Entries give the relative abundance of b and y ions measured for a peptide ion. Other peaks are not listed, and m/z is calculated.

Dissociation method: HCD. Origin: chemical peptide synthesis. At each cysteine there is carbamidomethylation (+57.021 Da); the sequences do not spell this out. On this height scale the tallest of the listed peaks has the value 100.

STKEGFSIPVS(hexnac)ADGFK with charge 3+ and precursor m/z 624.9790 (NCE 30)
147.113/21 <y1>
189.087/11 <b2>
294.181/11 <y2>
317.182/34 <b3>
351.203/78 <y3>
369.177/10 <b7²⁺>
446.225/100 <b4>
466.230/30 <y4>
474.245/3 <b9²⁺>
503.246/29 <b5>
512.253/10 <y8²⁺>
537.267/25 <y5>
650.314/47 <b6>
737.346/69 <b7>
850.430/91 <b8>
1023.499/54 <y8>
1046.552/6 <b10>
1336.663/11 <b11>

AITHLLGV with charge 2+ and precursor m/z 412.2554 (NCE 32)
118.086/84 <y1>
175.108/100 <y2>
185.128/24 <b2>
286.176/2 <b3>
288.192/6 <y3>
401.276/5 <y4>
423.235/92 <b4>
536.319/92 <b5>
538.335/8 <y5>
639.382/37 <y6>
649.403/15 <b6>
706.425/17 <b7>
752.466/5 <y7>

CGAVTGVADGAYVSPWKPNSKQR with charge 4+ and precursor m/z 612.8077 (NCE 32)
175.119/9 <y1>
218.059/8 <b2>
289.096/31 <b3>
303.178/5 <y2>
365.204/4 <y6²⁺>
380.881/8 <y9³⁺>
388.165/11 <b4>
409.891/9 <y10³⁺>
429.251/5 <y7²⁺>
522.291/6 <y8²⁺>
546.234/37 <b6>
570.817/75 <y9²⁺>
614.333/100 <y10²⁺>
645.302/29 <b7>
663.867/59 <y11²⁺>
729.400/85 <y6>
744.390/6 <y21³⁺>
745.399/68 <y12²⁺>
763.398/6 <y22³⁺>
780.918/14 <y13²⁺>
809.428/40 <y14²⁺>
857.495/14 <y7>
866.942/40 <y15²⁺>
888.388/9 <b10>
902.460/38 <y16²⁺>
959.425/17 <b11>
980.505/8 <y18²⁺>
1043.574/6 <y8>
1140.627/21 <y9>
1227.659/8 <y10>

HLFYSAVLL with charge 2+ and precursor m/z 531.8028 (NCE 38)
132.102/71 <y1>
245.186/56 <y2>
251.150/100 <b2>
398.219/47 <b3>
561.282/27 <b4>
648.314/21 <b5>
719.351/79 <b6>
818.420/25 <b7>

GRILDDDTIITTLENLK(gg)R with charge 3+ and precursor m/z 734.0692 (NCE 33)
175.119/14 <y1>
214.130/1 <b2>
393.193/1 <b7²⁺>
417.257/13 <y2>
440.298/3 <b4>
443.717/14 <b8²⁺>
494.283/4 <y7²⁺>
500.259/8 <b9²⁺>
530.341/10 <y3>
544.807/5 <y8²⁺>
555.325/10 <b5>
556.801/5 <b10²⁺>
601.349/1 <y9²⁺>
607.325/7 <b11²⁺>
644.384/44 <y4>
670.352/9 <b6>
773.426/82 <y5>
785.379/27 <b7>
987.558/55 <y7>
999.511/100 <b9>
1088.606/80 <y8>
1112.595/22 <b10>
1201.690/26 <y9>
1213.642/5 <b11>
1314.690/4 <b12>

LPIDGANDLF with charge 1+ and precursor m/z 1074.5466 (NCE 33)
211.144/69 <b2>
279.170/6 <y2>
324.228/16 <b3>
439.255/47 <b4>
496.277/19 <b5>
567.314/30 <b6>
681.357/18 <b7>
796.384/100 <b8>
909.468/14 <b9>
961.463/26 <y9>